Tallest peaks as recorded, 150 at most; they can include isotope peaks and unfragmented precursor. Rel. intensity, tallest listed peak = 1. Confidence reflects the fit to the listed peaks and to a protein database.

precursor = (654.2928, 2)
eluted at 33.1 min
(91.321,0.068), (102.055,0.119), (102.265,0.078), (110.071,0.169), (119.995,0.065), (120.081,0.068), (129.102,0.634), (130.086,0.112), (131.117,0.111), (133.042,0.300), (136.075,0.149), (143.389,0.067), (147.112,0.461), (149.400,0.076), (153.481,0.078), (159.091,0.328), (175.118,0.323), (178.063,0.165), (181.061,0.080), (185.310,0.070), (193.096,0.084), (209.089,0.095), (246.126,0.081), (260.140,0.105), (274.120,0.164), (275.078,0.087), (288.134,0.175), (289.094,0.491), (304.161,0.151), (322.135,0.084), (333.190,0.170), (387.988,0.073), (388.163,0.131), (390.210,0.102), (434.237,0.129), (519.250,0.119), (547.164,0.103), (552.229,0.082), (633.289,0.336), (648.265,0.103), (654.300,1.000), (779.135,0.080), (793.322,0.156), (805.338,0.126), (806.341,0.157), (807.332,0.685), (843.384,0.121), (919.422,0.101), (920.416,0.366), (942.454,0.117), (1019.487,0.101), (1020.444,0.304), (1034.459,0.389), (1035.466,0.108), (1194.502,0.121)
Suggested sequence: LC[+57.0215]NIC[+71.0371]NENTR (prob. 0.90)
PTMs: carbamidomethylation on C2 and propionamide on C5
Formula: C50H86N18O19S2
Theoretical neutral mass: 1306.5758 Da
Precursor mass error: -3.6 ppm
Cleavages seen: 8 of 9
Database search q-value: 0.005
Protein match: ubiquitinyl hydrolase 1 (MEDL_16829, A0A8S3R4V8)
Observed mass: 1306.571 Da
Matched peaks: [(807.33, "y6"), (1034.46, "y8"), (920.42, "y7"), (633.29, "y5"), (175.12, "y1"), (133.04, "immonium C(cam)"), (274.12, "b2"), (388.16, "b3"), (1194.50, "y9"), (519.25, "y4"), (102.06, "immonium E"), (1035.47, "y8 13C"), (390.21, "y3"), (246.13, "a2")]

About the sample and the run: Organism(s): Mytilus edulis. Conditions of this sample: material: digestive gland mitochondria; extract: phosphoprotein enrichment; treatment: normoxic control. The proteins underwent trypsin digestion. What were the spectra measured on? Q Exactive.